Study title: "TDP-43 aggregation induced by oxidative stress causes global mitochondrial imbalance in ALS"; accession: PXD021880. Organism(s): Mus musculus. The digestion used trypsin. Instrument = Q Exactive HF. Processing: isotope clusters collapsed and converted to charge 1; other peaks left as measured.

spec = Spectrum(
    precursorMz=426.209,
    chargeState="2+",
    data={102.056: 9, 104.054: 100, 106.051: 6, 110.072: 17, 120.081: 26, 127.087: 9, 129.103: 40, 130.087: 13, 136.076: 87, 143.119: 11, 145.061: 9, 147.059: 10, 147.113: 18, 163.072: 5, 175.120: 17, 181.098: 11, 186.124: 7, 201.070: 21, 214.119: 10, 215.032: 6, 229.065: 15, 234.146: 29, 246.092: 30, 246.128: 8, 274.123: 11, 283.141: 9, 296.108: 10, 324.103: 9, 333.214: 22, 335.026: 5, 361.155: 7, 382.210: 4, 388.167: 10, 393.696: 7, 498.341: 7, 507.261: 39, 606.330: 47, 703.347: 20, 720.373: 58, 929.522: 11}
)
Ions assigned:
- 147.113: y1 +K
- 234.146: y2 +S
- 333.214: y3 +V
- 507.261: y4 +C[Propionamide]
- 606.330: y5 +V
- 720.373: y6 +N
- 246.092: b2 +MN
- 129.103: y1-H2O
- 130.087: y1-NH3
- 703.347: y6-NH3
- 229.065: b2-NH3
- 186.124: int NV-CO
- 214.119: int NV
- 246.128: int VC[Propionamide]-CO
- 274.123: int VC[Propionamide]
- 361.155: int C[Propionamide]VS
- 388.167: int NVC[Propionamide]
- 104.054: immonium M
Candidates:
* MNVC[Propionamide]VSK, probability 90%
Chemical formula: C34H62N10O11S2; Calculated mass: 850.4041 Da; Explained intensity: 62%; Protein match: Heterogeneous nuclear ribonucleoprotein L (Hnrnpl, Q8R081); Residues: 446-452; Species: Mus musculus; Measured neutral mass: 850.403 Da; Order not shown by the fragments: none